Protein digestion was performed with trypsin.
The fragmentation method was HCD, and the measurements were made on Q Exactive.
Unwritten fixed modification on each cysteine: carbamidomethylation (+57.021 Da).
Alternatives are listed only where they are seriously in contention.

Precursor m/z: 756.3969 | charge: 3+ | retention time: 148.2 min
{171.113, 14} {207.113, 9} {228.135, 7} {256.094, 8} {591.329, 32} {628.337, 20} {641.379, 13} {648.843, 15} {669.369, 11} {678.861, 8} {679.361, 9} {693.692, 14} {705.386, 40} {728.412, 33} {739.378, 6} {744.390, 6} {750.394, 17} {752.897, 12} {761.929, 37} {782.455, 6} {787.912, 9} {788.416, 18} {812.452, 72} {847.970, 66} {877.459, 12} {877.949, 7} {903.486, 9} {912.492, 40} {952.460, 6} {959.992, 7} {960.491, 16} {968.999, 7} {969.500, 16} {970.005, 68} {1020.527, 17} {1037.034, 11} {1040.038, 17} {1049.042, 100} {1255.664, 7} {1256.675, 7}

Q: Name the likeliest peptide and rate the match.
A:
#1 GIGTDEATIIDIVTHRSNAQR (99%)

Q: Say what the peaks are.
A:
m/z 171.113: b_2
m/z 228.135: b_3
m/z 591.329: y_10++
m/z 648.843: y_11++
m/z 705.386: y_12++
m/z 750.394: precursor-H2O+++
m/z 761.929: y_13++
m/z 812.452: y_14++
m/z 847.970: y_15++
m/z 903.486: y_16-H2O++
m/z 912.492: y_16++
m/z 969.500: y_8
m/z 970.005: y_17++
m/z 1020.527: y_18++
m/z 1040.038: y_19-H2O++
m/z 1049.042: y_19++

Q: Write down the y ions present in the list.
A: y8, y10, y11, y12, y13, y14, y15, y16, y17, y18 and y19.

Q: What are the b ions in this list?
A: b2 and b3.